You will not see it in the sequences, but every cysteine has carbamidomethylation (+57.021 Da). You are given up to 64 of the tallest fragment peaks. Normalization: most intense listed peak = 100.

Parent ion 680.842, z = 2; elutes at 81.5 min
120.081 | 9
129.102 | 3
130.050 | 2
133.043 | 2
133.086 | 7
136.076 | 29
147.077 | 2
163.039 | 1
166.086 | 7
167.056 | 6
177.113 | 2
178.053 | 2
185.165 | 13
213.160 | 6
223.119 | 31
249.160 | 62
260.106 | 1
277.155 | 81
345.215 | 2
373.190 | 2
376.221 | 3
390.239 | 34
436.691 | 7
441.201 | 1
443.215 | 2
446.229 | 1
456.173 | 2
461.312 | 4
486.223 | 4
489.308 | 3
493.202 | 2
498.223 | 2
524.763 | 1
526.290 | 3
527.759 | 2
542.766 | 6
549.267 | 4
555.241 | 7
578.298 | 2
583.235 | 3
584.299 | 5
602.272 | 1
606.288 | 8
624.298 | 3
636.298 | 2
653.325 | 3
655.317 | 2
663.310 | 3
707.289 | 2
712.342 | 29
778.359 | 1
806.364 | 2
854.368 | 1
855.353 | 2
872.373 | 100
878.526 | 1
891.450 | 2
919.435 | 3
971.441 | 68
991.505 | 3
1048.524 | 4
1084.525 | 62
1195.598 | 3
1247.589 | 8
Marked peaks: y1 +F = 166.086, y5 = 655.317, y6 +G = 712.342, y7 +C = 872.373, y7^2 = 436.691, y8 +V = 971.441, y8^2 = 486.223, y9 +L = 1084.525, y9^2 = 542.766, y10 +Y = 1247.589, y10^2 = 624.298, b2 +LY = 277.155, b3 +L = 390.239, b4 +V = 489.308, b8 = 991.505, b9 +G = 1048.524, b9^2 = 524.763, b10 +F = 1195.598, y7-H2O = 854.368, y7-NH3 = 855.353, a2 = 249.160, a4 = 461.312, internal-LV-CO = 185.165, internal-LV = 213.160, internal-VC = 260.106, internal-LVC = 373.190, internal-YLV = 376.221, Imm-F = 120.081, Imm-C(cam) = 133.043, Imm-Y = 136.076
Putative peptide: LYLVCGERGFF
How sure: 99%
Other candidates: n/a
PTMs: only the fixed ones | Molecular formula: C64H93N15O16S | Theoretical neutral mass: 1359.6645 Da | Matched intensity: 82% | Cleavages seen: 9 of 10 | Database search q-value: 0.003 | Measured neutral mass: 1359.669 Da

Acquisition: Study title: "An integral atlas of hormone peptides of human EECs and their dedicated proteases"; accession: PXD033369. organism=Homo sapiens. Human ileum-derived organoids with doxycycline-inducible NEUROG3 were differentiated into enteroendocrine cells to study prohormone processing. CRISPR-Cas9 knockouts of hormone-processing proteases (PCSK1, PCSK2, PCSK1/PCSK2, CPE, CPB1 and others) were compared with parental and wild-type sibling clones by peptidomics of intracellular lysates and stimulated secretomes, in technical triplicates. Sample details: genotype: CPE knockout. Which protease was used? None; the peptides were measured undigested. These spectra were measured on Orbitrap Exploris 480.